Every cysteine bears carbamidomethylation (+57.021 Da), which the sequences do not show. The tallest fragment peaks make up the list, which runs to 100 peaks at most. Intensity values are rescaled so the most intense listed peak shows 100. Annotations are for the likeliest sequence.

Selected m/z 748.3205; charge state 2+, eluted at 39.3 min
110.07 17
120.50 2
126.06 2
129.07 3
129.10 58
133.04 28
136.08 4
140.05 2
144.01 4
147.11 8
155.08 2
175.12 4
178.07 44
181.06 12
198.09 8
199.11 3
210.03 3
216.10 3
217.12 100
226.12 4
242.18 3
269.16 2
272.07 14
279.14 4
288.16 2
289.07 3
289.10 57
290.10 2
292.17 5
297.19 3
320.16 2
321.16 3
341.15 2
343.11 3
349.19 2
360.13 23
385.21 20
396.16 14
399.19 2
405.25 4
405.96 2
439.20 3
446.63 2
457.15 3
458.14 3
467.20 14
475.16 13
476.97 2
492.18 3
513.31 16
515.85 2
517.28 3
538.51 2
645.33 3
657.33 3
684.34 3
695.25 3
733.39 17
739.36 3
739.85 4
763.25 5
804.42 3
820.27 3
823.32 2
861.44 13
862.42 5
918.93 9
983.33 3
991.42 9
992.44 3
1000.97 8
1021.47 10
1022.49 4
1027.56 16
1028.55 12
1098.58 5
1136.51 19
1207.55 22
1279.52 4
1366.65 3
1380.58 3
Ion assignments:
- y2 +PT, 217.12
- y3 +A, 288.16
- y4 +P, 385.21
- y5 +K, 513.31
- y7 +GY, 733.39
- y8 +A, 804.42
- y9 +G, 861.44
- y10 +C, 1021.47
- y11 +D, 1136.51
- y12 +A, 1207.55
- b2 +CQ, 289.10
- b3 +A, 360.13
- b4 +D, 475.16
- b7 +CGA, 763.25
- b8 +G, 820.27
- b9 +Y, 983.33
- b12 +KPA, 1279.52
- y2-H2O, 199.11
- b2-NH3, 272.07
- b3-NH3, 343.11
- b4-H2O, 457.15
- b4-NH3, 458.14
- a1, 133.04
- internal GA, 129.07
- internal YK, 292.17
- internal KPA, 297.19
- immonium Y, 136.08
Plausible peptides:
1) CQADCGAGYKPAPT - 99%
Elemental formula: C61H94N18O22S2; Share of listed intensity explained: 53%; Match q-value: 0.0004; Protein match: Uncharacterized protein (NEMVEDRAFT_v1g217833, A7SUV6); Residues: 858-871; Taxon: Nematostella vectensis; Neutral mass: 1494.626 Da; Specificity: one end was not made by the enzyme

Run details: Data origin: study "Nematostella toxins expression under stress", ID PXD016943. The sample under study is from Nematostella vectensis. Conditions of this sample: material: whole polyps (3 females pooled); strain: North Carolina population; treatment: control (20 °C, normal conditions). The protease here was trypsin. Acquisition details: instrument Q Exactive, fragmentation HCD.